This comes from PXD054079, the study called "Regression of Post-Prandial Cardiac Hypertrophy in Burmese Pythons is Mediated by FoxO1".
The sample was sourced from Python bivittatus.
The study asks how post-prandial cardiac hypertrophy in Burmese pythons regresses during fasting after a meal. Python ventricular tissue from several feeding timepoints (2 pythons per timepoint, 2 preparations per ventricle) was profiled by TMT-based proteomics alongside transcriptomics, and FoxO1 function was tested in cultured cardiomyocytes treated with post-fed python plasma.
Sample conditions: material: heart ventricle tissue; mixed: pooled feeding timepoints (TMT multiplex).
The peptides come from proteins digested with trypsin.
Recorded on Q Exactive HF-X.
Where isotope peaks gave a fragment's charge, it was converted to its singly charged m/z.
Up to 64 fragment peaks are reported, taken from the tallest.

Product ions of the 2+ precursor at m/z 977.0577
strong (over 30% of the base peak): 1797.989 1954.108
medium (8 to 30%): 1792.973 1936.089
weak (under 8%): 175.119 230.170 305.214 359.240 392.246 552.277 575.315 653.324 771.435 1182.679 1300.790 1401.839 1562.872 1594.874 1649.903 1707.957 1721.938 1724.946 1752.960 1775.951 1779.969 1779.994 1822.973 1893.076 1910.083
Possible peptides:
1. [+304.2071]-SC[+57.0215]TPK[+304.2071]PVSELAR 90%
Modified residues: a TMTpro tag on the N-terminus, carbamidomethylation on C2 and a TMTpro tag on K5 | Elemental formula: C72[13C]14H147N19[15N]4O25S | Error: -0.1 ppm | Bonds covered: 8 of 11 | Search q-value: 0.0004 | From protein: C-1-tetrahydrofolate synthase, cytoplasmic (MTHFD1, A0A9F2REN4) | Residues: 100-111 | Species: Python bivittatus | Residues whose order the peaks leave open: P4-K5, P6-V7, S8-E9
Explained peaks: 175.119: y1 +R; 359.240: y3 +LA; 575.315: y5 +SE; 771.435: y7 +PV; 1300.790: y9 +PK[+304.2071]; 1401.839: y10 +T; 392.246: b1 +[+304.2071]-S; 552.277: b2 +C[+57.0215]; 653.324: b3 +T; 1182.679: b5 +PK[+304.2071]; 1594.874: b9; 1707.957: b10 +L; 305.214: intact tag